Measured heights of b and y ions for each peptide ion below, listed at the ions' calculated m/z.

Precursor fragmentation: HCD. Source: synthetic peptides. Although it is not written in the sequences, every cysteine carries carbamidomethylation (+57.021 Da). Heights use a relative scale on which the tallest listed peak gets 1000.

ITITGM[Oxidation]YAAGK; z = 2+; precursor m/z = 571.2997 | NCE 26
147.113 | 22 y1
204.134 | 87 y2
215.139 | 674 b2
275.171 | 76 y3
328.223 | 22 b3
346.208 | 43 y4
407.692 | 54 y8++
429.271 | 87 b4
464.234 | 370 y9++
509.272 | 43 y5
514.758 | 109 y10++
656.307 | 43 y6
713.329 | 489 y7
814.376 | 1000 y8
927.460 | 772 y9
938.465 | 11 b9
1028.508 | 293 y10

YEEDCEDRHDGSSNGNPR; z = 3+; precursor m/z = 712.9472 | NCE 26
293.113 | 360 b2
422.156 | 50 b3
520.729 | 100 y10++
537.183 | 90 b4
598.779 | 290 y11++
617.725 | 190 b9++
644.311 | 50 y6
656.293 | 130 y12++
675.239 | 330 b10++
720.814 | 50 y13++
747.265 | 40 b12++
788.365 | 310 y8
800.829 | 270 y14++
858.343 | 450 y15++
903.391 | 50 y9
922.864 | 1000 y16++
933.335 | 90 b16++
941.283 | 50 b7
987.386 | 180 y17++

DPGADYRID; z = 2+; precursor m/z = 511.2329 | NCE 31
134.045 | 40 y1
213.087 | 360 b2
270.108 | 360 b3
341.146 | 240 b4
388.172 | 60 b7++
403.230 | 100 y3
453.719 | 1000 y8++
456.173 | 50 b5
566.293 | 580 y4
681.320 | 610 y5
752.357 | 310 y6
809.379 | 1000 y7

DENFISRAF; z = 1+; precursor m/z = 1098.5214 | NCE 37
166.086 | 20 y1
237.123 | 50 y2
245.077 | 550 b2
359.120 | 1000 b3
393.224 | 60 y3
480.257 | 80 y4
506.188 | 410 b4
593.341 | 60 y5
619.272 | 40 b5
740.409 | 50 y6
854.452 | 130 y7
862.405 | 120 b7
933.442 | 30 b8
983.495 | 280 y8

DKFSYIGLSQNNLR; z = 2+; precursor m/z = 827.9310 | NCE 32
175.119 | 90 y1
244.129 | 240 b2
288.203 | 30 y2
391.198 | 270 b3
402.246 | 30 y3
478.230 | 100 b4
516.289 | 60 y4
641.293 | 110 b5
644.347 | 60 y5
731.379 | 300 y6
754.377 | 80 b6
770.418 | 40 y13++
811.398 | 20 b7
844.464 | 140 y7
901.485 | 1000 y8
924.483 | 20 b8
1014.569 | 490 y9
1177.632 | 240 y10
1264.664 | 410 y11
1411.733 | 230 y12

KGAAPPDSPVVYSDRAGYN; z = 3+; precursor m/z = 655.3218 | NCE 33
133.061 | 410 y1
257.161 | 30 b3
296.124 | 70 y2
319.169 | 30 b7++
328.198 | 340 b4
353.146 | 10 y3
362.685 | 120 b8++
411.211 | 340 b9++
424.183 | 20 y4
425.251 | 120 b5
460.745 | 70 b10++
473.207 | 40 y8++
510.280 | 40 b11++
522.303 | 10 b6
580.284 | 180 y5
620.801 | 20 y11++
637.330 | 240 b7
695.311 | 270 y6
724.362 | 1000 b8
770.891 | 70 b15++
782.343 | 870 y7
806.410 | 40 b16++
818.884 | 20 y15++
821.415 | 40 b9
834.921 | 90 b17++
916.452 | 80 b18++
920.484 | 810 b10
945.406 | 990 y8
1019.552 | 250 b11
1044.474 | 430 y9
1143.543 | 70 y10
1240.596 | 20 y11